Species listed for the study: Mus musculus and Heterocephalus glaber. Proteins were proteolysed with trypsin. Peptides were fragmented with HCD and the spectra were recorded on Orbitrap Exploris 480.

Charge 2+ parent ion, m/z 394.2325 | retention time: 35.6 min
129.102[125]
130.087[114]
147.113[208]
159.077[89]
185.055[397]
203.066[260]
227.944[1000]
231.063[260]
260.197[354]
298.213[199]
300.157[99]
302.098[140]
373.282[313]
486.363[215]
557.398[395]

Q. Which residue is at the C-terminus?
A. Lysine (K).

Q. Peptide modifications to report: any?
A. No, none to report.

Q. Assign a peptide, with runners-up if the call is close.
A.
#1 DDALLLK: firm

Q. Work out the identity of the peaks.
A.
y1-H2O: 129.102
y1-NH3: 130.087
y1: 147.113
a2: 203.066
b2: 231.063
y2: 260.197
internal ALL: 298.213
internal DAL: 300.157
b3: 302.098
y3: 373.282
y4: 486.363
y5: 557.398

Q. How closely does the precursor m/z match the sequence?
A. The calculated m/z equals 394.2316; accordingly, the error equals +2.2 ppm.

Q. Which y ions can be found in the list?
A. y1, y2, y3, y4 and y5.

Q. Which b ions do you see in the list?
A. b2 and b3.